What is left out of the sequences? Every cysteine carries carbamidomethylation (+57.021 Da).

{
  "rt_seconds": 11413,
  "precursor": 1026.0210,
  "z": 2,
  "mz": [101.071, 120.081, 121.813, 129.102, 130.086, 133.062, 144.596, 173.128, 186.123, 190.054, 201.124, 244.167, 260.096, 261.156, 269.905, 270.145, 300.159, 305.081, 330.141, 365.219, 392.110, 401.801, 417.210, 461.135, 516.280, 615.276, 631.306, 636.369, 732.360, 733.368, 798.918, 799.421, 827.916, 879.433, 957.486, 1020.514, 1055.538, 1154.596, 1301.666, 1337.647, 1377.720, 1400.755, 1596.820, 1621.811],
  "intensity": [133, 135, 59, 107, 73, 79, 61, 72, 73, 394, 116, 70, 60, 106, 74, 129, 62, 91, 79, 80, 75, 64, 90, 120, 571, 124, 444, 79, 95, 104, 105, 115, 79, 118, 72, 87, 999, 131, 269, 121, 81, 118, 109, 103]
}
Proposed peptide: SLSFSEVFVPDLVN[Deamidated]GPTNK
Posterior probability: 0.90
Modifications: deamidation on N14
Chemical formula: C93H143N21O31
Explained intensity: 56%
Protein: Exonuclease 1 (EXO1, Q9UQ84)
Taxon: Homo sapiens
Precursor neutral mass: 2050.027 Da
Fragment ions:
imm(F): 120.081
y1-H2O: 129.102
y1-NH3: 130.086
a2: 173.128
b2: 201.124
y2: 261.156
b3-H2O: 270.145
b4-H2O: 417.210
y5: 516.280
y6: 631.306
b7-H2O: 732.360
b8-H2O: 879.433
y10: 1055.538
y11: 1154.596
y12: 1301.666
y13: 1400.755

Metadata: Species: Homo sapiens. Proteolytic enzyme: trypsin. MS/MS fragmentation: HCD.